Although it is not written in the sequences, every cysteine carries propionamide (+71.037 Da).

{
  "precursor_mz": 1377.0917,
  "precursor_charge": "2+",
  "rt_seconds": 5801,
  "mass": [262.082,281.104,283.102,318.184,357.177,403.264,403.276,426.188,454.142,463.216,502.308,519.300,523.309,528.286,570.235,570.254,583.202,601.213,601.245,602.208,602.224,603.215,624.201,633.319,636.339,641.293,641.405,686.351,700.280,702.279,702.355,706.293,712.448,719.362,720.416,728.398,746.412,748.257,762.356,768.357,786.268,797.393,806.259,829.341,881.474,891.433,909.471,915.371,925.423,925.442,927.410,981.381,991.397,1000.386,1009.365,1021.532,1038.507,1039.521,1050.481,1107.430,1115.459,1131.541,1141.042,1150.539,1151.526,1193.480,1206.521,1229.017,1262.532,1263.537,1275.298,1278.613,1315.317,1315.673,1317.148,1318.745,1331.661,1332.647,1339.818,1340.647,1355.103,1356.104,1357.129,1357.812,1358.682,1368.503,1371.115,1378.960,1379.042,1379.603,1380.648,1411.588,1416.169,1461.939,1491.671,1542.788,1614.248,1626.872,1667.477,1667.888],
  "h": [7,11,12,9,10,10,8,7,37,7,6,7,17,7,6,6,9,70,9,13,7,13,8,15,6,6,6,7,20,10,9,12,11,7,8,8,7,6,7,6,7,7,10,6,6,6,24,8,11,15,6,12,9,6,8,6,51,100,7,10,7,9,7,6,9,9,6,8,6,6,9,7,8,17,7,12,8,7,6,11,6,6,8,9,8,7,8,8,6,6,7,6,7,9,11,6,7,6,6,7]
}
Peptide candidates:
1) FVAISDLYEPIDDGCESQVFCSC	high, 90%
Precursor error: -0.7 ppm; Matched intensity: 25%; Backbone bonds with an ion: 9 of 22; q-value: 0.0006; Species: Homo sapiens; Neutral mass: 2752.169 Da; Termini: one end was not made by the enzyme; Order not shown by the fragments: F1-A3, I4-D6, P10-E16, S17-Q18, C21-C23
Annotated peaks: 601.21 -> y4, 1038.51 -> b9, 454.14 -> y3, 909.47 -> b8, 700.28 -> y5, 633.32 -> b6, 318.18 -> b3, 583.20 -> y4-H2O, 728.40 -> b7-H2O, 915.37 -> y7, 746.41 -> b7, 262.08 -> y2-H2O, 881.47 -> a8

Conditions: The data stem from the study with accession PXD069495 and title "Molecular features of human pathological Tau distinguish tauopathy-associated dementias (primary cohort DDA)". The sample derives from Homo sapiens. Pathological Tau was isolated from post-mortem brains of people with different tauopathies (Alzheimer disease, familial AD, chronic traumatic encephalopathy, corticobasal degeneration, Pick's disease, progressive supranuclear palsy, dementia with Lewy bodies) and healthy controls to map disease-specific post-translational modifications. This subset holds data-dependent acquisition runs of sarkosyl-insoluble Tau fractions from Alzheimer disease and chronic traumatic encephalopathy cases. Recorded for this sample: material: cerebral cortex; clinical group: Alzheimer disease; extract: sarkosyl-insoluble fraction. Proteins were proteolysed with trypsin. The measurements were made on timsTOF Pro.